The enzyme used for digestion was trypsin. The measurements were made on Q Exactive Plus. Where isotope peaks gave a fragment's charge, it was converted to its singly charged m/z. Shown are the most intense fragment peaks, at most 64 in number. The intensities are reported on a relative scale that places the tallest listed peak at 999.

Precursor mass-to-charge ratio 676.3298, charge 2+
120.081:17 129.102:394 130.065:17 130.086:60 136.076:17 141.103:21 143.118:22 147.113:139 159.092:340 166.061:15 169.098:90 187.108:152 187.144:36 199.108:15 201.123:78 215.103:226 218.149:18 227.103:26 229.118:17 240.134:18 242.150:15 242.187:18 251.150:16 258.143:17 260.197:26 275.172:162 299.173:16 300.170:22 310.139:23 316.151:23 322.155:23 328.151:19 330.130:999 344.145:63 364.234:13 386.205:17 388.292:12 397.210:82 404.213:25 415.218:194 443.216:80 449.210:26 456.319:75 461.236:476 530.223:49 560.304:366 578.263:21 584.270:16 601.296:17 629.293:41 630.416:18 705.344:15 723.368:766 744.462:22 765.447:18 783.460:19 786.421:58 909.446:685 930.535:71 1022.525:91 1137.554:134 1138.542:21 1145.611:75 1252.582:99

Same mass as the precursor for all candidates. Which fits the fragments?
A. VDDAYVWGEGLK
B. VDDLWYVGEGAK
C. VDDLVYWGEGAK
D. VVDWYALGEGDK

VDDLWYVGEGAK, labeled B. Count of matched b and y ions: 7 for A, 15 for B, 13 for C and 2 for D.

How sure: 0.99
Explained peaks: 330.13 -> b(3); 723.37 -> y(7); 909.45 -> y(8); 461.24 -> y(5); 129.10 -> y(1)-H2O; 560.30 -> y(6); 159.09 -> W immonium; 215.10 -> b(2); 415.22 -> a(4); 275.17 -> y(3); 187.11 -> a(2); 147.11 -> y(1); 1137.55 -> y(10); 1252.58 -> y(11); 1022.53 -> y(9); 443.22 -> b(4); 201.12 -> y(2)-NH3; 344.15 -> internal DDL; 130.09 -> y(1)-NH3; 530.22 -> internal DDLW; 629.29 -> b(5); 404.21 -> y(4); 300.17 -> internal LW; 578.26 -> internal DLWY; 218.15 -> y(2); 386.21 -> y(4)-H2O; 136.08 -> Y immonium; 601.30 -> a(5); 229.12 -> internal DL; 258.14 -> y(3)-NH3